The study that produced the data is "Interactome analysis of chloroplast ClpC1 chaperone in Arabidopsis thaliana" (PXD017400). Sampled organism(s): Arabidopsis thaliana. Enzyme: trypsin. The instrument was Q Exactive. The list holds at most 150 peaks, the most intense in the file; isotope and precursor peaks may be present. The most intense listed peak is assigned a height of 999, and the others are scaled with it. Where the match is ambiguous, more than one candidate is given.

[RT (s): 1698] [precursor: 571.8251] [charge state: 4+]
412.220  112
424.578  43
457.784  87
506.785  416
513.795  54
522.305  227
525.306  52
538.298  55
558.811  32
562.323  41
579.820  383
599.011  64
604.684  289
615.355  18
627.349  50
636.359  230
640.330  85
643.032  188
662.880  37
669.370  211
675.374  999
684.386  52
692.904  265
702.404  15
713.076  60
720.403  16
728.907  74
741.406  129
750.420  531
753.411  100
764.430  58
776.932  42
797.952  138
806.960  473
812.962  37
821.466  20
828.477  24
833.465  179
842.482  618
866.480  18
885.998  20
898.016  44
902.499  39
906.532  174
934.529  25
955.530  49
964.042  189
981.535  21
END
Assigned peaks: 457.784: y8++ | 522.305: y9++ +E | 579.820: y10++ +D | 636.359: y11++ +I | 424.578: y11+++ | 692.904: y12++ +L | 750.420: y13++ +D | 806.960: y14++ +I | 538.298: y14+++ | 842.482: y15++ +A | 906.532: y16++ +K | 604.684: y16+++ | 964.042: y17++ +D | 643.032: y17+++ | 675.374: y18+++ +P | 506.785: y18++++ | 713.076: y19+++ +L | 513.795: y9-NH3++ | 627.349: y11-H2O++ | 684.386: y12-NH3++ | 741.406: y13-H2O++ | 797.952: y14-H2O++ | 833.465: y15-H2O++ | 898.016: y16-NH3++ | 955.530: y17-NH3++ | 412.220: int(PDKA) | 525.306: int(PDKAI) | 640.330: int(PDKAID)
Leading candidate: FLPDKAIDLIDEAGSRVRLR
Est. probability: 0.99
Elemental formula: C101H170N30O30; Calculated monoisotopic mass: 2283.2699 Da; Error: +0.6 ppm; Intensity explained: 87%; Bond coverage: 12 of 19; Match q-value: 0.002; Order not shown by the fragments: A13-R20